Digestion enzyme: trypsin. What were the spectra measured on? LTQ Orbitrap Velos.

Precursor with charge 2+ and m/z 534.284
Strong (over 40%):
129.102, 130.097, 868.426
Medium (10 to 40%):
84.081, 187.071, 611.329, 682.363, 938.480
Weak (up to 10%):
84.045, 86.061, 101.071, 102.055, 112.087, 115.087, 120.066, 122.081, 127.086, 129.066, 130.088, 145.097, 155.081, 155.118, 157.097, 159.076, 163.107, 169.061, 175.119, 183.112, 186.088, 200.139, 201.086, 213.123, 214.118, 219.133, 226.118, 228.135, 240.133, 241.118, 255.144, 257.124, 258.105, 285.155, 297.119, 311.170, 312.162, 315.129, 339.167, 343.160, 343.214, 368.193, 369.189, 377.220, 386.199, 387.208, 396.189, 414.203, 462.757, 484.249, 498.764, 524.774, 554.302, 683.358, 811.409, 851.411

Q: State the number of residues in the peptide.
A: Length: 11 residues.

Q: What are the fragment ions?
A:
mz,ion
175.12,y1 +R
554.30,y5
611.33,y6 +G
682.36,y7 +A
811.41,y8 +E
868.43,y9 +G
498.76,y10++ +K
200.14,b2 +AK
386.20,b4 +GE
255.14,y2-NH3
183.11,b2-NH3
240.13,b3-NH3
368.19,b4-H2O
226.12,int. AGP
315.13,int. GEAG
84.05,imm(E-H2O)
84.08,imm(K-NH3)
101.07,imm(Q)
102.06,imm(E)
112.09,imm(R-NH3)

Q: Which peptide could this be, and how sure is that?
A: AKGEAGPQGPR - secure